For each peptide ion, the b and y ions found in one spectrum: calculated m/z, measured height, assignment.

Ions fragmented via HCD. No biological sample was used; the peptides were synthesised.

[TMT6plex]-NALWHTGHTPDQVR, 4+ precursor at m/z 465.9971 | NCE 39
-----
[415.2502,100.0] = b2
[528.3343,85.0] = b3
[614.3256,68.0] = y5
[402.2459,48.0] = y3
[517.2729,43.0] = y4
[344.2131,32.0] = b1
[714.4136,26.0] = b4
[175.1190,22.0] = y1
[307.6665,22.0] = y5++
[426.2399,11.0] = b5++
[505.2745,11.0] = b7++
[476.7637,7.0] = b6++
[274.1874,6.0] = y2
[851.4725,6.0] = b5
[909.4537,6.0] = y8
[1010.5014,5.0] = y9
[573.8040,4.0] = b8++
[382.8717,2.0] = b8+++
[952.5202,2.0] = b6
[1009.5417,2.0] = b7
-----

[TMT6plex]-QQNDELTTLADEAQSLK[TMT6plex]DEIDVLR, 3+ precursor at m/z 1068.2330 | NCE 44
-----
[387.2714,100.0] = y3
[844.3998,100.0] = b5
[715.3572,89.0] = b4
[175.1190,78.0] = y1
[358.2288,65.0] = b1
[744.4250,57.0] = y6
[957.4839,36.0] = b6
[486.2874,33.0] = b2
[600.3303,19.0] = b3
[615.3824,17.0] = y5
[1058.5316,16.0] = b7
[859.4520,15.0] = y7
[288.2030,13.0] = y2
[1159.5792,12.0] = b8
[502.2984,10.0] = y4
[930.4992,8.0] = y14++
[1216.7098,8.0] = y8
[1416.8259,8.0] = y10
[1458.7274,7.0] = b11
[1272.6633,5.0] = b9
[1615.9216,5.0] = y12
[708.9166,4.0] = y10++
[1329.7939,4.0] = y9
[1744.9642,4.0] = y13
[808.4645,3.0] = y12++
[1244.6708,3.0] = y20++
[1343.7004,3.0] = b10
[1859.9912,3.0] = y14
[608.8586,2.0] = y8++
[872.9858,2.0] = y13++
[1931.0283,2.0] = y15
-----

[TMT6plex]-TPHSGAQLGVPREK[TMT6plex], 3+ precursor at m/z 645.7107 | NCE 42
-----
[331.2179,100.0] = b1
[376.2757,92.0] = y1
[802.9572,87.0] = y13++
[685.9013,52.0] = y11++
[454.7430,43.0] = b7++
[754.4308,42.0] = y12++
[758.4722,35.0] = y4
[390.7137,33.0] = b6++
[355.1952,30.0] = b5++
[914.5621,28.0] = y6
[505.3183,22.0] = y2
[1370.7953,20.0] = y11
[539.7958,18.0] = b9++
[565.3296,18.0] = b3
[642.3853,18.0] = y10++
[1027.6461,15.0] = y7
[283.1684,14.0] = b3++
[326.6844,14.0] = b4++
[1283.7633,13.0] = y10
[379.7397,12.0] = y4++
[780.4202,12.0] = b6
[1078.5842,12.0] = b9
-----

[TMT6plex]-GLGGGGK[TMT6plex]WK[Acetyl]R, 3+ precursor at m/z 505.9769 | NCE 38
-----
[493.3134,100.0] = b7++
[175.1190,88.0] = y1
[671.4058,61.0] = b9++
[586.3530,60.0] = b8++
[558.8274,35.0] = y8++
[287.1917,24.0] = b1
[615.3694,23.0] = y9++
[400.2757,15.0] = b2
[457.2972,10.0] = b3
[530.3167,10.0] = y7++
[571.3401,8.0] = b5
[345.2245,7.0] = y2
[531.3038,7.0] = y3
[514.3187,6.0] = b4
[473.2952,5.0] = y5++
[501.8059,5.0] = y6++
[628.3616,5.0] = b6
[1116.6476,4.0] = y8
[444.7845,2.0] = y4++
[1059.6261,2.0] = y7
-----

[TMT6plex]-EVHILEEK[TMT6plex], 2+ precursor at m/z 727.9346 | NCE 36
-----
[747.4450,100.0] = y4
[595.3401,90.0] = b3
[359.2128,77.0] = b1
[708.4242,73.0] = b4
[458.2812,67.0] = b2
[997.5880,55.0] = y6
[860.5291,53.0] = y5
[505.3183,48.0] = y2
[634.3609,45.0] = y3
[376.2757,44.0] = y1
[950.5508,25.0] = b6
[1096.6564,21.0] = y7
[1079.5934,19.0] = b7
[821.5082,18.0] = b5
-----

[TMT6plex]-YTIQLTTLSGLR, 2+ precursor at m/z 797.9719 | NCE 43
-----
[175.1190,100.0] = y1
[494.2812,94.0] = b2
[735.4238,88.0] = b4
[393.2336,85.0] = b1
[607.3653,60.0] = b3
[848.5079,33.0] = b5
[988.5786,25.0] = y9
[1202.7103,25.0] = y11
[1101.6626,20.0] = y10
[747.4359,18.0] = y7
[860.5200,18.0] = y8
[345.2245,17.0] = y3
[432.2565,16.0] = y4
[545.3406,14.0] = y5
[949.5556,14.0] = b6
[646.3882,13.0] = y6
[288.2030,8.0] = y2
[1050.6033,7.0] = b7
-----

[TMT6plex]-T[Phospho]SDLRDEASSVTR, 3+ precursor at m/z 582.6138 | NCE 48
-----
[175.1190,100.0] = y1
[567.2991,37.0] = y10++
[620.3362,25.0] = y6
[549.2991,20.0] = y5
[864.4058,20.0] = y8
[749.3788,17.0] = y7
[276.1666,14.0] = y2
[613.2432,13.0] = b3
[462.2671,12.0] = y4
[375.2350,7.0] = y3
[411.1842,4.0] = b1
[510.7571,4.0] = y9++
[441.7178,2.0] = b5++
[498.2162,2.0] = b2
[563.7526,2.0] = b7++
[375.1931,1.0] = y7++
[499.2313,1.0] = b6++
[624.8126,1.0] = y11++
[668.3286,1.0] = y12++
[726.3273,1.0] = b4
-----

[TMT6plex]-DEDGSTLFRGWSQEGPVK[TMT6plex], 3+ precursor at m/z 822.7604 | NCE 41
-----
[376.2757,100.0] = y1
[589.2667,88.0] = b3
[629.4184,73.0] = y4
[345.1971,64.0] = b1
[834.3679,37.0] = b6
[947.4519,35.0] = b7
[572.3969,34.0] = y3
[474.2397,26.0] = b2
[733.3202,26.0] = b5
[758.4610,19.0] = y5
[939.5072,18.0] = y15++
[1094.5204,17.0] = b8
[973.5516,16.0] = y7
[1216.6523,10.0] = y9
[947.9421,9.0] = b15++
[625.8144,8.0] = b9++
[646.2881,8.0] = b4
[1061.5420,8.0] = y17++
-----

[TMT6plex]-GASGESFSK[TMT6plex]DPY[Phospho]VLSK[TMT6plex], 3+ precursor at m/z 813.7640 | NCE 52
-----
[287.1917,100.0] = b1
[631.3249,73.0] = b5
[463.3078,66.0] = y2
[376.2757,59.0] = y1
[358.2288,53.0] = b2
[718.3569,44.0] = b6
[502.2823,40.0] = b4
[120.0811,37.0] = F immonium
[445.2608,37.0] = b3
[576.3918,35.0] = y3
[865.4253,15.0] = b7
[952.4573,13.0] = b8
[675.4603,11.0] = y4
[712.8748,11.0] = b10++
[969.5049,11.0] = y12++
-----

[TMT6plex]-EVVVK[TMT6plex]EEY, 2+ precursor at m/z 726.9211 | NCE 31
-----
[636.3842,100.0] = b7++
[557.3496,51.0] = b3
[571.8629,51.0] = b6++
[896.4927,43.0] = y5
[995.5611,43.0] = y6
[359.2128,42.0] = b1
[1094.6295,42.0] = y7
[458.2812,40.0] = b2
[656.4180,34.0] = b4
[797.4243,34.0] = y4
[507.3416,28.0] = b5++
-----

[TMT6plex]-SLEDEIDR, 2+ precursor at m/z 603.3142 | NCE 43
-----
[175.1190,100.0] = y1
[674.3558,57.0] = b4
[532.2725,37.0] = y4
[803.3984,34.0] = b5
[317.2022,23.0] = b1
[403.2299,17.0] = y3
[559.3289,17.0] = b3
[430.2863,12.0] = b2
[1031.5094,11.0] = b7
[647.2995,10.0] = y5
[290.1459,7.0] = y2
[889.4261,5.0] = y7
[776.3421,3.0] = y6
[916.4825,3.0] = b6
-----